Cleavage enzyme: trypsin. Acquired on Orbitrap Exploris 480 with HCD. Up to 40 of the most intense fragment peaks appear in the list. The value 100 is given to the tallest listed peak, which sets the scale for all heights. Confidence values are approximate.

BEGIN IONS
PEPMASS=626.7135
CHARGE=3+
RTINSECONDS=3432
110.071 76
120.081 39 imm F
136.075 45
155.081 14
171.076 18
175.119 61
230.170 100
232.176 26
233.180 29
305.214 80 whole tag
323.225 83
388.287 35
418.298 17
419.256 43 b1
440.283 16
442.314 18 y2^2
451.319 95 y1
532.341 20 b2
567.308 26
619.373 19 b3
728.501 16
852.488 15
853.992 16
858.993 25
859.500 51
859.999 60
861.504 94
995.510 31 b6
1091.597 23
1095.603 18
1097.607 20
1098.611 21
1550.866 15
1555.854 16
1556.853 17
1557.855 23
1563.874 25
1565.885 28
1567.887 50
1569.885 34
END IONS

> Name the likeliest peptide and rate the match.
(+304.21)-NISFNDK(+304.21)K(+304.21) (prob. 99%)

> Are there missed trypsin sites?
1 altogether: after K7.

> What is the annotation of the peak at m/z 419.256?
m/z: 419.256 | Ion: b1 | Description: the first residue (N), charge 1+

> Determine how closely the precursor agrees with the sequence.
That is an error of -0.3 ppm, since the calculated m/z is 626.7137.